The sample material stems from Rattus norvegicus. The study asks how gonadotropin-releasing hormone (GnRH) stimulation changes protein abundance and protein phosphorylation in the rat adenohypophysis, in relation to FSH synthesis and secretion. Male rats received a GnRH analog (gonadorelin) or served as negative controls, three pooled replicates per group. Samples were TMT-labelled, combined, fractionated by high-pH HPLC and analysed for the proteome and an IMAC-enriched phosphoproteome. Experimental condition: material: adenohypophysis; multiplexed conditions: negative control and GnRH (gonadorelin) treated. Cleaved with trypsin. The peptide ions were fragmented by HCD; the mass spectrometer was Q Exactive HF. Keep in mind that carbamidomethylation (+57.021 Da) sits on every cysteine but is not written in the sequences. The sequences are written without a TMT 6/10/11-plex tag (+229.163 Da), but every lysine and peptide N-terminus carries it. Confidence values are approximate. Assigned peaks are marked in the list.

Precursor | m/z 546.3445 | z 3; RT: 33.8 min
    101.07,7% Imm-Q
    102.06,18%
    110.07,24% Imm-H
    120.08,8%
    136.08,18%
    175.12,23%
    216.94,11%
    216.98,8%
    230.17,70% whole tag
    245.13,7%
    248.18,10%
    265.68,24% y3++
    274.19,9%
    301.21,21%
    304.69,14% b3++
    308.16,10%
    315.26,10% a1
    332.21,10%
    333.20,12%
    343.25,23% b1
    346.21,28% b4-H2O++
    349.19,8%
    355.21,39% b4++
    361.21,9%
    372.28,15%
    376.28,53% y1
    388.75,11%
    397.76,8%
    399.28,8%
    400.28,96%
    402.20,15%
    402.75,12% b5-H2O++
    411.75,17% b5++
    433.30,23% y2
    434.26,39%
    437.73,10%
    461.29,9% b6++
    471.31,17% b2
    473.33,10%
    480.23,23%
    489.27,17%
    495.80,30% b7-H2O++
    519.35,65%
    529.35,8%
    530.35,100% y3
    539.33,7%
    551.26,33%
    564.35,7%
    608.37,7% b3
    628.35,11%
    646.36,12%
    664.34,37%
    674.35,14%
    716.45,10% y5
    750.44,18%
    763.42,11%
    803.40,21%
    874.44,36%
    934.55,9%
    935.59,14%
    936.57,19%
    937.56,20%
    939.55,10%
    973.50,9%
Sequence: LQHTLVSVPGK (99%)
Modifications: only the fixed ones
Monoisotopic mass: 1636.0078 Da
Error: +2.4 ppm
Explained intensity: 39%
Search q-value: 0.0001
Measured neutral mass: 1636.012 Da
Further peaks fit a co-eluting peptide: MQGQEAVLAMSSR [z=3] - y1 175.12, y3 349.19, y4 480.23, b2 489.27, y5 551.26, y6 664.34, b4 674.35, y7 763.42, b5 803.40, b6 874.44, b7 973.50